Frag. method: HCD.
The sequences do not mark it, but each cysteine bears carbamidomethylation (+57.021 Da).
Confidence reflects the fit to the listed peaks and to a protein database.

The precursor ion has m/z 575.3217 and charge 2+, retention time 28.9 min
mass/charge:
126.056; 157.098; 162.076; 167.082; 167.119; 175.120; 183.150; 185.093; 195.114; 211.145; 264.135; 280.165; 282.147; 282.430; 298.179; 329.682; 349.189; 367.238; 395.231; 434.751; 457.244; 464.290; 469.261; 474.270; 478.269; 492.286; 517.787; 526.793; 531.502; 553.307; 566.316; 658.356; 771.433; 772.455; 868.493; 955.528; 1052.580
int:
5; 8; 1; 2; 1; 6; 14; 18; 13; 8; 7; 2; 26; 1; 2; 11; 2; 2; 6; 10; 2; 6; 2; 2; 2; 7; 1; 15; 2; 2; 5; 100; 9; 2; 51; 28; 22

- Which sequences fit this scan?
  - PPSPIPSPTTR (prob. 0.99)

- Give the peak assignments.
  157.098,internal PS-CO
167.082,internal PS-H2O
167.119,a2
175.120,y1
183.150,internal PI-CO
185.093,internal PS
195.114,b2
211.145,internal PI
264.135,b3-H2O
280.165,internal SPI-H2O
282.147,b3
298.179,internal SPI
329.682,y6++
395.231,internal PSPI
434.751,y8++
457.244,y4-NH3
464.290,a5
469.261,y9-H2O++
474.270,y4
478.269,y9++
492.286,b5
517.787,y10-H2O++
526.793,y10++
566.316,prec-H2O++
658.356,y6
868.493,y8
955.528,y9
1052.580,y10

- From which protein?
  PPP2R1A-PPP2R2A-interacting phosphatase regulator 1 (PABIR1, Q96E09), residues 171 to 181.

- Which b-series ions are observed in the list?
  b2, b3 and b5.

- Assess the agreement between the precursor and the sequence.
  Against the calculated m/z of 575.3168, the error is +8.6 ppm.